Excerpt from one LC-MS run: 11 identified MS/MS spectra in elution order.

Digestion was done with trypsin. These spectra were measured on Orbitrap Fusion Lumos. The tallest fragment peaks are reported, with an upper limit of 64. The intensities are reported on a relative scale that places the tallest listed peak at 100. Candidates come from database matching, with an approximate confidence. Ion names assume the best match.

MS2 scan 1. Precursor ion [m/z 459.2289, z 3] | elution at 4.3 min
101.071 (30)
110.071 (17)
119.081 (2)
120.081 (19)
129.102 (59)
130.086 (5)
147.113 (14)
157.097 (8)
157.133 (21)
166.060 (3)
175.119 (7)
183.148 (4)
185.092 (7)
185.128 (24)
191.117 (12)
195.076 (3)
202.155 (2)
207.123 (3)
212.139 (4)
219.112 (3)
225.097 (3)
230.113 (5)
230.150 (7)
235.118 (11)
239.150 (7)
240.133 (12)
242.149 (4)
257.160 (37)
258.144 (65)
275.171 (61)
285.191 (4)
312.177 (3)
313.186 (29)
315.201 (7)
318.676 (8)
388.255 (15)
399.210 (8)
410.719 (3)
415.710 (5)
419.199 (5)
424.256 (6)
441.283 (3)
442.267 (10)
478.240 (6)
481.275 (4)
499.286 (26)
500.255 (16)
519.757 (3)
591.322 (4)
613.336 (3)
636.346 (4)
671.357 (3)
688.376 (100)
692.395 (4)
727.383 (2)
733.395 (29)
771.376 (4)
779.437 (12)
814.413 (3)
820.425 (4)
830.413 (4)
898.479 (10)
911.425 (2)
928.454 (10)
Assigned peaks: 175.119 y1 +R, 312.177 y2 +H, 399.210 y3 +S, 500.255 y4 +T, 613.336 y5 +L, 727.383 y6 +N, 814.413 y7 +S, 928.454 y8 +N, 219.112 b2 +AF, 911.425 y8-NH3, 519.757 y9-H2O++, 191.117 a2, 101.071 immonium Q, 110.071 immonium H, 120.081 immonium F
Best hit: AFTQNSNLTSHR
Probability: 90%

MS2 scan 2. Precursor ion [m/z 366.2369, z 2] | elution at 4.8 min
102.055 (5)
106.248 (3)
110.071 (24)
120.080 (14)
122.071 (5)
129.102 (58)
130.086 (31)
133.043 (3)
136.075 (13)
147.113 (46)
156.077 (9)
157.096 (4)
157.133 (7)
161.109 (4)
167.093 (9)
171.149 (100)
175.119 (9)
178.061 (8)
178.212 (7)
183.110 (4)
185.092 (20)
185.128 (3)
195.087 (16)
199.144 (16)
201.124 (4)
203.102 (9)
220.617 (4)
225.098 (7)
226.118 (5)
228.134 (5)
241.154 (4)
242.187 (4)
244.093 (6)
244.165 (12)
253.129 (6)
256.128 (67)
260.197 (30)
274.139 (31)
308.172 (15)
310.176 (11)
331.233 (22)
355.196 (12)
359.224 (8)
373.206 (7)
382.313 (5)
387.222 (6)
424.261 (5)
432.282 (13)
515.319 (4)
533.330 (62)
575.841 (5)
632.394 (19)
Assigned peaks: 147.113 y1 +K, 260.197 y2 +I, 331.233 y3 +A, 432.282 y4 +T, 533.330 y5 +T, 632.394 y6 +V, 199.144 b2 +VV, 129.102 y1-H2O, 130.086 y1-NH3, 242.187 y2-H2O, 515.319 y5-H2O, 171.149 a2, 157.133 AI-CO internal, 185.092 TT-H2O internal, 185.128 AI internal, 201.124 VT internal, 203.102 TT internal, 256.128 TTA-H2O internal, 274.139 TTA internal, 373.206 VTTA internal, 387.222 TTAI internal
Best hit: VVTTAIK
Probability: 99%

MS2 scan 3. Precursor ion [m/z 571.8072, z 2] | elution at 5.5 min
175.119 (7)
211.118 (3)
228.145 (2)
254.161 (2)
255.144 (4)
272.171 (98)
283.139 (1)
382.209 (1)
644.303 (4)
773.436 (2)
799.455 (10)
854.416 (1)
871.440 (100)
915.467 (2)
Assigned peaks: 175.119 y1 +R, 272.171 y2 +P, 915.467 y8, 228.145 b2 +AR, 871.440 b8, 254.161 y2-H2O, 255.144 y2-NH3, 211.118 b2-NH3, 854.416 b8-NH3, 283.139 PGQ internal, 382.209 PGQV internal, 644.303 PGQVFD internal
Best hit: ARPGQVFDPR
Probability: 90%

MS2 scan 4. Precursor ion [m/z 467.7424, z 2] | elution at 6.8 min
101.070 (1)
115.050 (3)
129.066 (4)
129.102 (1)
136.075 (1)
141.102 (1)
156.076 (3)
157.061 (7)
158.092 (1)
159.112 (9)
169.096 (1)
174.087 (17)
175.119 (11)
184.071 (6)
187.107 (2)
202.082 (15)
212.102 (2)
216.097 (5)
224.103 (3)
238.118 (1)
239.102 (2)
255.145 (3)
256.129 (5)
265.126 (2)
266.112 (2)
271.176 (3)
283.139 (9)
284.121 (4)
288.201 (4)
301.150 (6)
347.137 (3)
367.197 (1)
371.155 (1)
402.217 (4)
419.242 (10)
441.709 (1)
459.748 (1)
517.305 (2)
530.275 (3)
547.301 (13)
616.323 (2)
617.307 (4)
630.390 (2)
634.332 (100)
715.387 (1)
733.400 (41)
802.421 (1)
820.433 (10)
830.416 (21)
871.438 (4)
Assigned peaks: 175.119 y1 +R, 288.201 y2 +L, 419.242 y3 +M, 547.301 y4 +Q, 634.332 y5 +S, 733.400 y6 +V, 820.433 y7 +S, 202.082 b2 +NS, 301.150 b3 +V, 158.092 y1-NH3, 271.176 y2-NH3, 402.217 y3-NH3, 530.275 y4-NH3, 616.323 y5-H2O, 617.307 y5-NH3, 715.387 y6-H2O, 802.421 y7-H2O, 184.071 b2-H2O, 283.139 b3-H2O, 284.121 b3-NH3, 371.155 b4-NH3, 174.087 a2, 159.112 SV-CO internal, 169.096 SV-H2O internal, 187.107 SV internal, 216.097 SQ internal, 347.137 SQM internal, 101.070 immonium Q
Best hit: NSVSQMLR
Probability: 99%

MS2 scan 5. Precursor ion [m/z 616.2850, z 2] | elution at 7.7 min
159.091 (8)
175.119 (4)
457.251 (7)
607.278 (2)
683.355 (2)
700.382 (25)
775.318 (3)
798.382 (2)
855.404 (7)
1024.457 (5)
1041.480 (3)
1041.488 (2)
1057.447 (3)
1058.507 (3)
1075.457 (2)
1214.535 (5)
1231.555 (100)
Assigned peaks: 175.119 y1 +R, 457.251 y4 +PAN, 700.382 y6 +SR, 1058.507 y9 +WGD, 775.318 b6, 1057.447 b9 +PAN, 683.355 y6-NH3, 798.382 y7-NH3, 855.404 y8-NH3, 1041.488 y9-NH3, 607.278 precursor-H2O++, 1231.555 precursor, 159.091 immonium W
Best hit: (ac)-MWGDSRPANR
Probability: 90%

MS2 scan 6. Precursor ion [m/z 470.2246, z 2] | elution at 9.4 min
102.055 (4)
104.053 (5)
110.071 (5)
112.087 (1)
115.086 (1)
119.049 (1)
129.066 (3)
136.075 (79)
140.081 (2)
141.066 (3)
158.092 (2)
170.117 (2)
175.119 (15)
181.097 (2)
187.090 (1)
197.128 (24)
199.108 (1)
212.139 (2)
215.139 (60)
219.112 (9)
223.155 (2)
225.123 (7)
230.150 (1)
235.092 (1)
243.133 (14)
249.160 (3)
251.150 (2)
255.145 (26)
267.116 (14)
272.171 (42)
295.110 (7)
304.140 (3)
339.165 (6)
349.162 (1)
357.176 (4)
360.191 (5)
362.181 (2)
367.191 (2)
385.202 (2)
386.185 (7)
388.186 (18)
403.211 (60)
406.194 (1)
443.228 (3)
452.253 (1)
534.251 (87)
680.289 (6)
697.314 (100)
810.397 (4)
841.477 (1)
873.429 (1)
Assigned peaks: 175.119 y1 +R, 272.171 y2 +P, 403.211 y3 +M, 534.251 y4 +M, 697.314 y5 +Y, 349.162 y5++, 810.397 y6 +L, 243.133 b2 +EL, 406.194 b3 +Y, 158.092 y1-NH3, 255.145 y2-NH3, 385.202 y3-H2O, 386.185 y3-NH3, 680.289 y5-NH3, 225.123 b2-H2O, 388.186 b3-H2O, 102.055 a1, 215.139 a2, 267.116 YM-CO internal, 295.110 YM internal, 104.053 immonium M, 112.087 immonium R-NH3, 136.075 immonium Y
Best hit: ELYMMPR
Probability: 99%

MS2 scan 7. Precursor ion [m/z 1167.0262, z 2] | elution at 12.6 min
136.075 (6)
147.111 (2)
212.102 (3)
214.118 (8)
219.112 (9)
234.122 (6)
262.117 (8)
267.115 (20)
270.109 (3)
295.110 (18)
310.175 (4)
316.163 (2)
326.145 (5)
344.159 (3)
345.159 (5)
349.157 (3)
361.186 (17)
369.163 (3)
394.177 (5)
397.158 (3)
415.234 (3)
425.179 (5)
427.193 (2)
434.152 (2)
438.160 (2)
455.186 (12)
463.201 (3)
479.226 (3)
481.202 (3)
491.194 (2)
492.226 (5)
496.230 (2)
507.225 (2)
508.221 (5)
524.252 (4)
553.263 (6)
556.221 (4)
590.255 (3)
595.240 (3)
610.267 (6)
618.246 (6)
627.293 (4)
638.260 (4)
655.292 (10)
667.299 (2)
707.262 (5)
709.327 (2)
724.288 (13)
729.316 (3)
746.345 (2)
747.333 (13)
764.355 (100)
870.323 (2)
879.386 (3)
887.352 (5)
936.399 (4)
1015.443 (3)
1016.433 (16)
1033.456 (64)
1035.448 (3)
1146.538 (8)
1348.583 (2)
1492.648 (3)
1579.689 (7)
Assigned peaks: 147.111 y1 +K, 310.175 y2 +Y, 553.263 y4 +NE, 667.299 y5 +N, 764.355 y6 +P, 879.386 y7 +D, 936.399 y8 +G, 1033.456 y9 +P, 1146.538 y10 +I, 1348.583 y12 +SD, 1492.648 y14 +GS, 1579.689 y15 +S, 295.110 b2 +YM, 394.177 b3 +V, 508.221 b4 +N, 655.292 b5 +F, 746.345 y6-H2O, 747.333 y6-NH3, 1015.443 y9-H2O, 1016.433 y9-NH3, 709.327 y13-H2O++, 491.194 b4-NH3, 638.260 b5-NH3, 267.115 a2, 627.293 a5, 212.102 PN internal, 214.118 VN internal, 234.122 NF-CO internal, 262.117 NF internal, 270.109 PGD internal, 326.145 PNN internal, 345.159 MVN internal, 361.186 VNF internal, 455.186 PNNE internal, 481.202 PGDPN internal, 492.226 MVNF internal, 618.246 PNNEY internal, 136.075 immonium Y
Best hit: YMVNFVSGSSDIPGDPNNEYK
Probability: 99%

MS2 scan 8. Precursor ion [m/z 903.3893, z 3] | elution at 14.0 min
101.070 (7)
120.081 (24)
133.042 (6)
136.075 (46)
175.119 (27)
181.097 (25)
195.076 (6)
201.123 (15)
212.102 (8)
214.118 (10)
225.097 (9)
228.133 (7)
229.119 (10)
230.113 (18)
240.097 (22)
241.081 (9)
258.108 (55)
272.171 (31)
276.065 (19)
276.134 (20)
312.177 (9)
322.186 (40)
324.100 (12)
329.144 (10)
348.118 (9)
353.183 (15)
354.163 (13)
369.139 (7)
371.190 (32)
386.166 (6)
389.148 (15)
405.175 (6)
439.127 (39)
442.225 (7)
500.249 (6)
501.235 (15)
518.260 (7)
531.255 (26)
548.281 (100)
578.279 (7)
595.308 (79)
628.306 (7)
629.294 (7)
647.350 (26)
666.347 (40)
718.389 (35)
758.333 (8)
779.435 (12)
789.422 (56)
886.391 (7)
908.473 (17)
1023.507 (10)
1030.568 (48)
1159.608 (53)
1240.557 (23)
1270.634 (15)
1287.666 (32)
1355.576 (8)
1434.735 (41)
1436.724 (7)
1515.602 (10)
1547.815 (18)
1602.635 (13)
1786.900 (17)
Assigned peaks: 175.119 y1 +R, 312.177 y2 +H, 595.308 y4 +PW, 666.347 y5 +A, 779.435 y6 +I, 908.473 y7 +E, 1023.507 y8 +D, 1240.557 y10 +GC(cam), 1355.576 y11 +D, 1515.602 y12 +C(cam), 1602.635 y13 +S, 324.100 b2 +YC(cam), 439.127 b3 +D, 578.279 y4-NH3, 329.144 NVD internal, 389.148 C(cam)DL internal, 442.225 LNVD internal, 133.042 immonium C(cam), 136.075 immonium Y
Best hit: YC(cam)DLLNVDISC(cam)DGC(cam)DEIAPWHR
Probability: 99%

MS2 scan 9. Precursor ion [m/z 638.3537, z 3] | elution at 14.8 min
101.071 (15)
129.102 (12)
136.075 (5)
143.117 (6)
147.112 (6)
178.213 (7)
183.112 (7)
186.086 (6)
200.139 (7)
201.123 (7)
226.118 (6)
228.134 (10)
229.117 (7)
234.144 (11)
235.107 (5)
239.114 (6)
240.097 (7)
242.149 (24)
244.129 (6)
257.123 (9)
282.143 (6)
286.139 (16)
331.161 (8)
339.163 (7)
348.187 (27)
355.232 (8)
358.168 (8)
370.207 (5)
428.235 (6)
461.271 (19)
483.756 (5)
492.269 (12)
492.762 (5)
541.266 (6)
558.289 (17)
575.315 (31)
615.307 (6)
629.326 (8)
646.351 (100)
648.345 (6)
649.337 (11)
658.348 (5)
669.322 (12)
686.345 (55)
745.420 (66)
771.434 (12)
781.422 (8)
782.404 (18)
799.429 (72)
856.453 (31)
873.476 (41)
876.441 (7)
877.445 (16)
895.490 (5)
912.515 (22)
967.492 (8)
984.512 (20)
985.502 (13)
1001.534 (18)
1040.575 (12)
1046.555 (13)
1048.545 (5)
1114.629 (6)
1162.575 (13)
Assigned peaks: 147.112 y1 +K, 234.144 y2 +S, 348.187 y3 +N, 461.271 y4 +L, 575.315 y5 +N, 646.351 y6 +A, 745.420 y7 +V, 873.476 y8 +Q, 1001.534 y9 +Q, 1114.629 y10 +L, 244.129 b2 +DK, 358.168 b3 +N, 558.289 b5 +SL, 615.307 b6 +G, 686.345 b7 +A, 799.429 b8 +I, 912.515 b9 +L, 1040.575 b10 +Q, 129.102 y1-H2O, 331.161 y3-NH3, 629.326 y6-NH3, 856.453 y8-NH3, 428.235 y8-H2O++, 984.512 y9-NH3, 492.269 y9-H2O++, 492.762 y9-NH3++, 226.118 b2-H2O, 669.322 b7-NH3, 781.422 b8-H2O, 782.404 b8-NH3, 895.490 b9-NH3, 658.348 a7, 771.434 a8, 183.112 SL-H2O internal, 186.086 AN internal, 200.139 QV-CO internal, 201.123 SL internal, 228.134 QV internal, 242.149 LQ internal, 257.123 QQ internal, 355.232 ILQ internal, 370.207 LQQ internal, 101.071 immonium Q
Best hit: DKNSLGAILQQVANLNSK
Probability: 99%

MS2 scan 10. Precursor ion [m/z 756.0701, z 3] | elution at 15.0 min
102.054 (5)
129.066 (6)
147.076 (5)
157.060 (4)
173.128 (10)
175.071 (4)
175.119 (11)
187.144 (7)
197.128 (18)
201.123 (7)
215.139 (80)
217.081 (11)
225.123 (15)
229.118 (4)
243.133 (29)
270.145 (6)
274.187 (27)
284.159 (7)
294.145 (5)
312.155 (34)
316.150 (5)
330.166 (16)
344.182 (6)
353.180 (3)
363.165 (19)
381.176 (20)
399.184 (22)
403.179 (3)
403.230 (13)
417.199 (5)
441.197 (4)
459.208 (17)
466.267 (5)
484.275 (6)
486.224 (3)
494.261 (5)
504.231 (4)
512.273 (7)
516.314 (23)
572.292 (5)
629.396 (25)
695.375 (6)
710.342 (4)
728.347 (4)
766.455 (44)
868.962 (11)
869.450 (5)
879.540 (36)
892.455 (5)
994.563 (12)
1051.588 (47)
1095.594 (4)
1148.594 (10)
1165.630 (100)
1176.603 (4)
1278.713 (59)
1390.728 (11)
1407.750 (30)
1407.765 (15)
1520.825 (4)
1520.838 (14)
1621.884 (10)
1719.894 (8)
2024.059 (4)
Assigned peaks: 175.119 y1 +R, 274.187 y2 +V, 403.230 y3 +E, 516.314 y4 +L, 629.396 y5 +L, 766.455 y6 +H, 879.540 y7 +I, 994.563 y8 +D, 1051.588 y9 +G, 1165.630 y10 +N, 1278.713 y11 +I, 1407.765 y12 +E, 1520.838 y13 +L, 1621.884 y14 +T, 868.962 y15++ +D, 2024.059 y18 +SSI, 243.133 b2 +EL, 330.166 b3 +S, 417.199 b4 +S, 1148.594 y10-NH3, 1390.728 y12-NH3, 695.375 y12-H2O++, 1719.894 y15-NH3, 225.123 b2-H2O, 312.155 b3-H2O, 399.184 b4-H2O, 512.273 b5-H2O, 728.347 b7-H2O, 102.054 a1, 215.139 a2, 147.076 SS-CO internal, 157.060 SS-H2O internal, 173.128 LS-CO internal, 175.071 SS internal, 201.123 LS internal, 217.081 DT internal, 229.118 ID internal, 316.150 SID internal, 344.182 TLE internal, 403.179 SSID internal, 459.208 DTLE internal
Best hit: ELSSIDTLEINGDIHLLEVR
Probability: 99%

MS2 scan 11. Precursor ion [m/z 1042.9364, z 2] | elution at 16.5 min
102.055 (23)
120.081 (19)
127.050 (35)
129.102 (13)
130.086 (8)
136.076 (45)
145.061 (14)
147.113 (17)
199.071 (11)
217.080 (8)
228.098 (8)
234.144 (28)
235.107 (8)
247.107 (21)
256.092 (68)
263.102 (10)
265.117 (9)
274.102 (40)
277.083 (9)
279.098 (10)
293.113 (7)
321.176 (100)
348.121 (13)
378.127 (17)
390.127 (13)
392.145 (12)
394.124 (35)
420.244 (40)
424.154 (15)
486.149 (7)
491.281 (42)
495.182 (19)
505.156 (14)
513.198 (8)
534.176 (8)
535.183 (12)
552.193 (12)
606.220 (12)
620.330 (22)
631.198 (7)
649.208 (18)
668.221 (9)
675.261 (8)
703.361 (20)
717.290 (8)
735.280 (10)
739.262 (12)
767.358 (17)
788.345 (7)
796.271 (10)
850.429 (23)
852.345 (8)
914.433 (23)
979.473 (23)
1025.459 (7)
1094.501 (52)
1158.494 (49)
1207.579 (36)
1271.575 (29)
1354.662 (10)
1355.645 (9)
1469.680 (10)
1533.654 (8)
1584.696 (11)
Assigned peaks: 147.113 y1 +K, 234.144 y2 +S, 321.176 y3 +S, 420.244 y4 +V, 491.281 y5 +A, 767.358 y7 +M(ox)E, 914.433 y8 +F, 1158.494 y10 +DE, 1271.575 y11 +L, 145.061 b2 +GS, 274.102 b3 +E, 552.193 b5 +YD, 129.102 y1-H2O, 130.086 y1-NH3, 703.361 y7-CH4SO, 850.429 y8-CH4SO, 979.473 y9-CH4SO, 1025.459 y9-H2O, 1094.501 y10-CH4SO, 1207.579 y11-CH4SO, 1469.680 y13-CH4SO, 1584.696 y14-CH4SO, 127.050 b2-H2O, 256.092 b3-H2O, 534.176 b5-H2O, 649.208 b6-H2O, 796.271 b7-H2O, 199.071 SE-H2O internal, 217.080 SE internal, 235.107 DF-CO internal, 263.102 DF internal, 265.117 EY-CO internal, 277.083 M(ox)E internal, 279.098 YD internal, 293.113 EY internal, 348.121 M(ox)EA internal, 378.127 DDF internal, 392.145 DEF internal, 394.124 YDD internal, 424.154 EFM(ox) internal, 102.055 immonium E, 120.081 immonium F, 136.076 immonium Y
Best hit: GSEYDDFLDEFM(ox)EAVSSK
Probability: 99%